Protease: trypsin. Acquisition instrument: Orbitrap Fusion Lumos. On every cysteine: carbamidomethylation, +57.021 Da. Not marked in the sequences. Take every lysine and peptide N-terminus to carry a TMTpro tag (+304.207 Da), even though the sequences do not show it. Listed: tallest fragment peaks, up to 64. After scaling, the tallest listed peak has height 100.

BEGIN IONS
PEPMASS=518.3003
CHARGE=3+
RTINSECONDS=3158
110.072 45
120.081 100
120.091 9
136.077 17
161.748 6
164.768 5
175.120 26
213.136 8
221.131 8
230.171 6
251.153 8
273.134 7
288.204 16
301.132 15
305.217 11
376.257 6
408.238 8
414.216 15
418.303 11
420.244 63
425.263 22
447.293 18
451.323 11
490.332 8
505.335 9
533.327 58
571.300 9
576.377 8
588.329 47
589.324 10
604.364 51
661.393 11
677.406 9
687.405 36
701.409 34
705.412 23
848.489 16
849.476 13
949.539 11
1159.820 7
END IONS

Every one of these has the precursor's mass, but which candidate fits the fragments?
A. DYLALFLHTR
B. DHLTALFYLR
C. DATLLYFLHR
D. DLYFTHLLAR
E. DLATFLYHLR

E: DLATFLYHLR.

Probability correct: 0.99
Fragment ions:
110.072 imm. H
120.081 imm. F
136.077 imm. Y
175.120 y1
213.136 y3²⁺
251.153 internal-HL
273.134 internal-YH-CO
288.204 y2
301.132 internal-YH
305.217 whole tag
408.238 y3-NH3
414.216 internal-LYH
420.244 b1
425.263 y3
505.335 a2
533.327 b2
571.300 y4-NH3
576.377 a3
588.329 y4
604.364 b3
687.405 b4-H2O
701.409 y5
705.412 b4
848.489 y6
949.539 y7